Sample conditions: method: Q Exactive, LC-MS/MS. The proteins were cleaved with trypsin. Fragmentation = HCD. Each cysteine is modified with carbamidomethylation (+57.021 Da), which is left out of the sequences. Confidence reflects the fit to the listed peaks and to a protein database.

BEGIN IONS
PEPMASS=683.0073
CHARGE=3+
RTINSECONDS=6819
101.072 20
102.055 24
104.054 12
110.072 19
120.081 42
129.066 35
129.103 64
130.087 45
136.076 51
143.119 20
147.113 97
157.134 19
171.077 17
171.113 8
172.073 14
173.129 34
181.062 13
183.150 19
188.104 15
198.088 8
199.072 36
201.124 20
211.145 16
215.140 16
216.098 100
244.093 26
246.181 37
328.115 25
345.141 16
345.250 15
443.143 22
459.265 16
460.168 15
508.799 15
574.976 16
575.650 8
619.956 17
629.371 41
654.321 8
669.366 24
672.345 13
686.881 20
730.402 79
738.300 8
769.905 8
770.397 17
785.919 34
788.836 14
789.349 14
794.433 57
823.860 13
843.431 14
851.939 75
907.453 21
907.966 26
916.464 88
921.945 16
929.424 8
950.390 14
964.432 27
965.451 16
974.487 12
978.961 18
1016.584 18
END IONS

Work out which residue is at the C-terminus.
Lysine, i.e. K.

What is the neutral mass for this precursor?
Neutral mass = 3 × (m/z − 1.00728) = 2046.000 Da.

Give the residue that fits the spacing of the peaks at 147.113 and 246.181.
The residue mass of valine (V) is 99.068, which matches the gap of 99.068.

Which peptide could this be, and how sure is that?
TNEDQSDQLVWRTEVVK
Certainty: confident

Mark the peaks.
147.11 y1 +K | 246.18 y2 +V | 345.25 y3 +V | 173.13 y3++ | 459.27 y7++ | 1016.58 y8 +V | 508.80 y8++ | 629.37 y10++ +QL | 686.88 y11++ +D | 730.40 y12++ +S | 794.43 y13++ +Q | 851.94 y14++ +D | 916.46 y15++ +E | 216.10 b2 +TN | 345.14 b3 +E | 460.17 b4 +D | 129.10 y1-H2O | 130.09 y1-NH3 | 785.92 y13-NH3++ | 843.43 y14-NH3++ | 907.45 y15-H2O++ | 198.09 b2-H2O | 199.07 b2-NH3 | 328.12 b3-NH3 | 443.14 b4-NH3 | 188.10 a2 | 244.09 int(NE) | 101.07 Imm-Q | 102.06 Imm-E

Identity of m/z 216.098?
The signal at m/z 216.098 is annotated b2: the first 2 residues (TN), charge 1+.

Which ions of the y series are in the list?
y1, y2, y3, y7, y8, y10, y11, y12, y13, y14 and y15.